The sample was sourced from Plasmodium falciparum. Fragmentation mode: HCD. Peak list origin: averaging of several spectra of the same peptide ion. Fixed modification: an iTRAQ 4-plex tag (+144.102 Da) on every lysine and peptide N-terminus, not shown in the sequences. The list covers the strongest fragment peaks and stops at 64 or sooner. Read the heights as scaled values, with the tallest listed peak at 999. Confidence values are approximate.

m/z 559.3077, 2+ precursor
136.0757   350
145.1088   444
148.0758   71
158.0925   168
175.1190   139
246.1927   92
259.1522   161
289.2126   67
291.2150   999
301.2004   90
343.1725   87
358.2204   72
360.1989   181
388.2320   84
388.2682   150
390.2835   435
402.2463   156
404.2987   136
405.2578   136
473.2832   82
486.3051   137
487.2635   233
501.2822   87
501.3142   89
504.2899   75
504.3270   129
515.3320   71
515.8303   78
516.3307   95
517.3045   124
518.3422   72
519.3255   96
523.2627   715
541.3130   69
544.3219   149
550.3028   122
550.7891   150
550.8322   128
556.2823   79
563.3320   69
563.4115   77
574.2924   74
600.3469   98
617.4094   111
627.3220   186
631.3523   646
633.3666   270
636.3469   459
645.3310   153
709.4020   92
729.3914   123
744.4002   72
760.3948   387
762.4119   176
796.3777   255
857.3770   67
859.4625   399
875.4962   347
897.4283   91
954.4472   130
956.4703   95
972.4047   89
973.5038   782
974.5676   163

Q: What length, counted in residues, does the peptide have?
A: A total of 9 residues.

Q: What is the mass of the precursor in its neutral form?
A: The neutral mass is 1116.601 Da, from (m/z − 1.00728) × 2.

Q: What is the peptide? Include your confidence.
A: NVESAINAR
Certainty: 0.99

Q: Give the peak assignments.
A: 175.1190 -> y1, 360.1989 -> y3, 473.2832 -> y4, 544.3219 -> y5, 631.3523 -> y6, 760.3948 -> y7, 859.4625 -> y8, 259.1522 -> b1, 358.2204 -> b2, 487.2635 -> b3, 574.2924 -> b4, 645.3310 -> b5, 158.0925 -> y1-NH3, 343.1725 -> y3-NH3, 556.2823 -> b4-H2O, 627.3220 -> b5-H2O, 550.3028 -> prec-H2O 2+, 550.7891 -> prec-NH3 2+, 145.1088 -> whole tag

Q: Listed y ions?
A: y1, y3, y4, y5, y6, y7 and y8.

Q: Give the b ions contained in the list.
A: b1, b2, b3, b4 and b5.

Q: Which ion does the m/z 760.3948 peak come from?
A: The signal at m/z 760.3948 corresponds to y7, namely the last 7 residues (ESAINAR), charge 1+.